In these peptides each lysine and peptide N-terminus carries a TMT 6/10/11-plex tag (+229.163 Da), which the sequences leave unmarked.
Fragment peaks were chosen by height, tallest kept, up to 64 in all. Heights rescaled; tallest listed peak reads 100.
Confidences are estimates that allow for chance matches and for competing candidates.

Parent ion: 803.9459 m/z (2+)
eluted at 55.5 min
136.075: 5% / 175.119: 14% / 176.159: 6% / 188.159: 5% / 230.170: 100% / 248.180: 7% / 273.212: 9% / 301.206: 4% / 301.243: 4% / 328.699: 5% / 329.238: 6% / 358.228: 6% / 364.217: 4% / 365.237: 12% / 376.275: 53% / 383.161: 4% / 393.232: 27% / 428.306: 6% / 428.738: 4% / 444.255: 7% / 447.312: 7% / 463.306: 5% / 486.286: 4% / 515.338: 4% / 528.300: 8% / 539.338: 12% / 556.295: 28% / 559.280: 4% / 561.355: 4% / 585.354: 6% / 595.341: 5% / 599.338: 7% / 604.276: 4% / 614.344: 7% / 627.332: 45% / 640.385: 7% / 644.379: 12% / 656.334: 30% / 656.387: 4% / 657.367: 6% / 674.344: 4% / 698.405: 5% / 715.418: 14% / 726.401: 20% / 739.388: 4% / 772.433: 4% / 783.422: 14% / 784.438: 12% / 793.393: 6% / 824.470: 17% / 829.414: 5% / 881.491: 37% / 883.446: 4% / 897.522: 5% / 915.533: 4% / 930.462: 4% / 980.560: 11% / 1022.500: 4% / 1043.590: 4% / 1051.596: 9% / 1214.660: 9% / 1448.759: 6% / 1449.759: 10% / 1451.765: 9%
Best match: YYAVGPSTYK [very strong]
Elemental formula: C71[13C]8H117N13[15N]2O20
Monoisotopic mass: 1605.8808 Da
Precursor mass error: -2.2 ppm
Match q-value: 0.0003
Protein: GEO07911p1 (Dmel\CG3746, Q9W225)
Residues: 69-78
Organism: Drosophila melanogaster
Measured neutral mass: 1605.877 Da
Residues whose order the peaks leave open: P6-S7
Assigned peaks:
| m/z | ion |
|---|---|
| 136.075 | imm Y |
| 230.170 | tag ion |
| 365.237 | a1 |
| 376.275 | y1 |
| 393.232 | b1 |
| 528.300 | a2 |
| 539.338 | y2 |
| 556.295 | b2 |
| 599.338 | a3 |
| 627.332 | b3 |
| 640.385 | y3 |
| 698.405 | a4 |
| 726.401 | b4 |
| 783.422 | b5 |
| 824.470 | y5 |
| 881.491 | y6 |
| 980.560 | y7 |
| 1051.596 | y8 |
| 1214.660 | y9 |

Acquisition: Organism(s): Drosophila melanogaster. Enzyme: trypsin. Instrument: Orbitrap Fusion (fragmentation by HCD).